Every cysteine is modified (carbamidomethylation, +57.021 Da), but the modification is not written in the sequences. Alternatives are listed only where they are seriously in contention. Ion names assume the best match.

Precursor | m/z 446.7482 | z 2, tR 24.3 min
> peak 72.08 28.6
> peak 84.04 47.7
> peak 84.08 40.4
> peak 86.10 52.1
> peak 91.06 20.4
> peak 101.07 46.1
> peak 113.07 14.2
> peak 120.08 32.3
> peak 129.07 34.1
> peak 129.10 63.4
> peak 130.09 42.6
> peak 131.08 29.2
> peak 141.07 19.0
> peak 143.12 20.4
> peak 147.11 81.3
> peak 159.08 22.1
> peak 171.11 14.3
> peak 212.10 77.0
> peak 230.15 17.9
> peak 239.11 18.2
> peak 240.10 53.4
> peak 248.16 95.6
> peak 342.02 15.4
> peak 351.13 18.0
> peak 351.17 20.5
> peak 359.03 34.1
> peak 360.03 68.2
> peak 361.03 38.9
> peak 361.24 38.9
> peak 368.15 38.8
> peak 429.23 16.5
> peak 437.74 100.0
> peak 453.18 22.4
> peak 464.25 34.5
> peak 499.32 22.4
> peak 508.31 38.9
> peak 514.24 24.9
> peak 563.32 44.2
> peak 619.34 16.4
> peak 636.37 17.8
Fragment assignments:
  84.04 Imm-Q-NH3
  84.08 Imm-K-NH3
  86.10 Imm-L/I
  101.07 a(1)
  120.08 Imm-F
  129.10 y(1)-H2O
  130.09 y(1)-NH3
  147.11 y(1)
  230.15 y(2)-H2O
  239.11 b(2)-H2O
  240.10 b(2)-NH3
  248.16 y(2)
  361.24 y(3)
  368.15 b(3)-NH3
  437.74 prec-H2O 2+
  508.31 y(4)
  514.24 b(4)-H2O
  619.34 y(5)-NH3
  636.37 y(5)
Hits: {"QQQFLTK": "99%"}
Formula: C40H65N11O12 | Monoisotopic mass: 891.4814 Da | Error: +0.5 ppm | Intensity explained: 59% | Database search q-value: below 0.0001 | Source protein: Presequence protease, mitochondrial (100120144, A0A7M7G4T9) | Location: 718-724 | Protein's organism: Nasonia vitripennis | Precursor neutral mass: 891.482 Da | Stretches of unproven order: none

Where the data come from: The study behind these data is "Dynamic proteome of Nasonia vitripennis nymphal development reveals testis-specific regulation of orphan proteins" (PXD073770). Sampled organism(s): Nasonia vitripennis. Proteins were digested with trypsin. The mass spectrometer used for acquisition was Q Exactive HF.